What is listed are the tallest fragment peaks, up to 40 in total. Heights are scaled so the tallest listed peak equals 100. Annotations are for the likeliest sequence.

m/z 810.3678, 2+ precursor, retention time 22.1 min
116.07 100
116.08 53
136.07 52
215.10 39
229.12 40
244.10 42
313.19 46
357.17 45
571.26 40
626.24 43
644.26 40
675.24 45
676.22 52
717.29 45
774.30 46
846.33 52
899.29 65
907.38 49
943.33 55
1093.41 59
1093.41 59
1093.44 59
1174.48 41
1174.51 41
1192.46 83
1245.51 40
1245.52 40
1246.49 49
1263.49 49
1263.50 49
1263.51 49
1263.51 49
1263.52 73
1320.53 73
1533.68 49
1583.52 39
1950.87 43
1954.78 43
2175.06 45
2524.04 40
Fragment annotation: [(116.07, "y1 +P"), (644.26, "b6"), (1093.41, "b10"), (1192.46, "b11 +V"), (1263.51, "b12 +A"), (626.24, "b6-H2O"), (846.33, "b8-H2O"), (1174.48, "b11-H2O"), (1245.51, "b12-H2O"), (1246.49, "b12-NH3"), (313.19, "internal AIGA"), (136.07, "imm Y")]
Top hit: GDLDQDGYNDVAIGAP
Estimated probability: 0.90
Other contenders: none in contention
Modifications: none | Theoretical neutral mass: 1618.7111 Da | Precursor error: +6.1 ppm | Matched intensity: 32% | Backbone bonds with an ion: 5 of 15 | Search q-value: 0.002 | Protein match: Integrin alpha-5 (ITGA5, P08648) | Measured neutral mass: 1618.721 Da | Residues the ladder does not order: G1-D6, G7-D10, I13-A15

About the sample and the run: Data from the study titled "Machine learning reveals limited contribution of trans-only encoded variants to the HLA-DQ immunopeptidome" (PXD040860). This one is from Homo sapiens. Recorded for this sample: run type: fraction series; material: HLA-homozygous B lymphoblastoid cells; medium: RPMI with 15% fetal bovine serum and sodium pyruvate; extract: HLA-DQ-bound peptides (SPVL3 antibody affinity eluate); fraction: RP-HPLC fraction 21. The peptides were measured without protease digestion. Measured on TripleTOF 5600.